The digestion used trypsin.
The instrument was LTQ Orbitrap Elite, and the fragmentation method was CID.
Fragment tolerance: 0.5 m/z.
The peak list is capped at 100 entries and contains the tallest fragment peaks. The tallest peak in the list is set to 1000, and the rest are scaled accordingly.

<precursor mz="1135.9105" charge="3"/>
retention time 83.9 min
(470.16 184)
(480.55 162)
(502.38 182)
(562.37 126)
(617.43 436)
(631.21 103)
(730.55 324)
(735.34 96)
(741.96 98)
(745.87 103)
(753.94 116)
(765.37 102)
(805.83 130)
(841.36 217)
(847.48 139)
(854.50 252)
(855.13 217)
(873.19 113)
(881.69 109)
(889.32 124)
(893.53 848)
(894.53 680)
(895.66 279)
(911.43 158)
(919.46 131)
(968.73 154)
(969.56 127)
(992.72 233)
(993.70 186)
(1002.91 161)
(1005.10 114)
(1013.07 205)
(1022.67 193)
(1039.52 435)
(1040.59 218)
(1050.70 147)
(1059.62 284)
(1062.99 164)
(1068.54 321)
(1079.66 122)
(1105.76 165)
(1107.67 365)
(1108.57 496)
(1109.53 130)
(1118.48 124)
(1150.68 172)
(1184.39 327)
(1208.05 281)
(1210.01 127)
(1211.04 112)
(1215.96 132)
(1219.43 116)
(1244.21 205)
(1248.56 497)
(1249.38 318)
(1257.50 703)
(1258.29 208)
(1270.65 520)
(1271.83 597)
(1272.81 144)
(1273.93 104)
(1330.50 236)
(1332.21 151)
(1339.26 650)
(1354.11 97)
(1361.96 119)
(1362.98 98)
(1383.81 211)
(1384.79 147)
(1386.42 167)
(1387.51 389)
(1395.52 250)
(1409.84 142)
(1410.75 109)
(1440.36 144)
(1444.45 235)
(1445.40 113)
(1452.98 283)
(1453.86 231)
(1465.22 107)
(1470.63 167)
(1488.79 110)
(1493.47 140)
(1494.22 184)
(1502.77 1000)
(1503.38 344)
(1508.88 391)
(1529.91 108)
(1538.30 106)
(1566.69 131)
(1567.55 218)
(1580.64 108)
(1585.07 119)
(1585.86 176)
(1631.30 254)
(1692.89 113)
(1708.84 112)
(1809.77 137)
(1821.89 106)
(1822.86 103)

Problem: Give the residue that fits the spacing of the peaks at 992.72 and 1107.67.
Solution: The gap is 114.95, which matches aspartate (D), residue mass 115.03.

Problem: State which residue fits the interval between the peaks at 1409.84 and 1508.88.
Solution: Between the peaks lies a gap of 99.04, matching valine (V), for which the residue mass is 99.07.

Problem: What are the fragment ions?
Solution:
  893.53 y7
  1257.50 b24^2
  1270.65 y10
  617.43 y5
  1039.52 b10
  1508.88 b15
  1107.67 y9
  1184.39 y21^2
  730.55 y6
  1068.54 b21^2
  1059.62 b21-18^2
  1452.98 b27^2
  1395.52 b26^2
  992.72 y8
  1040.59 b10 isotope
  855.13 b17^2
  1383.81 y11
  993.70 y8 isotope
  502.38 y4
  1386.42 b26-18^2
  968.73 b19^2 or b9
  1384.79 y11 isotope
  1409.84 b14
  1493.47 b28-18^2
  1410.75 b14 isotope
  881.69 b8
  1529.91 y28^2

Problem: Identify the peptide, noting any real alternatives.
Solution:
#1 EFAIVALHSAPSDAVAEINSLYDVYLDVQQK, probability 99%

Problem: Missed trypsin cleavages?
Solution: None were missed.

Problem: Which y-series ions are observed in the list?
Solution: y4, y5, y6, y7, y8, y9, y10, y11, y21 and y28.

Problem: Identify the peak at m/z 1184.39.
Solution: m/z 1184.39 = y21^2; the last 21 residues (PSDAVAEINSLYDVYLDVQQK), charge 2+.

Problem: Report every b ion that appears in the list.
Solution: b8, b10, b14, b15, b17, b21, b24, b26 and b27.